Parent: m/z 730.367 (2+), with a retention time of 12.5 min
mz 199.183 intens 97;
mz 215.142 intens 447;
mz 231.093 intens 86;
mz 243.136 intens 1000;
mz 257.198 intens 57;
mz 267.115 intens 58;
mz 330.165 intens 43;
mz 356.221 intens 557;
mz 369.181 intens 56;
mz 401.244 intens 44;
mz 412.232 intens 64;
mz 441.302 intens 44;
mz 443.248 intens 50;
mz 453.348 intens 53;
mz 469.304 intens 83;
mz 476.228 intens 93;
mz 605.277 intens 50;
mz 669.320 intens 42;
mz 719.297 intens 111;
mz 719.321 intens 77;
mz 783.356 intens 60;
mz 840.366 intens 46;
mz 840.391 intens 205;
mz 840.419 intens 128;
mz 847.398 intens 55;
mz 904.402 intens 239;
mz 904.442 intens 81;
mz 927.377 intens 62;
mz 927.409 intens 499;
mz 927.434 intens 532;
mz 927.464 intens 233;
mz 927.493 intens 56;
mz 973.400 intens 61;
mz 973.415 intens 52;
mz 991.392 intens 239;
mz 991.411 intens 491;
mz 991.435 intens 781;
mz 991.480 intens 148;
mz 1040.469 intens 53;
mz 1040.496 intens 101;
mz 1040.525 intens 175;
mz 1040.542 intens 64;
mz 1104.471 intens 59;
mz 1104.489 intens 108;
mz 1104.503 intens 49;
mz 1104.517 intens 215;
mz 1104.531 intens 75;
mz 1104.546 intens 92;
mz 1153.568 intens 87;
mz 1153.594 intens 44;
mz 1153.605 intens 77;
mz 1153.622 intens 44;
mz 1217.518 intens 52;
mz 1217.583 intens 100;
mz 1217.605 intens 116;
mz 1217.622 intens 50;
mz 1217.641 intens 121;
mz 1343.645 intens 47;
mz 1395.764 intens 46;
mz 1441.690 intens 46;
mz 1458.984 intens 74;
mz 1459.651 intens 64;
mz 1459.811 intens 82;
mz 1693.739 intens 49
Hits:
- IELISGQNERM(+15.99)GP: 0.99
Explained intensity: 50%
Bonds covered: 7 of 12
Taxon: Homo sapiens
Stretches of unproven order: I1-E2, G6-Q7, R10-P13
Ions assigned:
a2 215.142
b2 243.136
b3 356.221
y4-CH4SO 412.232
ELIS internal 443.248
b4 469.304
y4 476.228
y5 605.277
y6 719.321
y8 904.402
y9-CH4SO 927.434
y9-H2O 973.415
y9 991.435
y10-CH4SO 1040.525
y10 1104.517
y11-CH4SO 1153.605
y11 1217.605

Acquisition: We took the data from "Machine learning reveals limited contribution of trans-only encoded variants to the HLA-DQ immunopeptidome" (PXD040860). The biological source of the sample is Homo sapiens. Sample details: run type: fraction series; strain: IHW09072; material: HLA-homozygous B lymphoblastoid cells; medium: RPMI with 15% fetal bovine serum and sodium pyruvate; extract: HLA-DQ-bound peptides (SPVL3 antibody affinity eluate); fraction: RP-HPLC fraction 20. The peptides under study were measured in the absence of a protease digestion step. The mass spectrometer used for acquisition was TripleTOF 5600.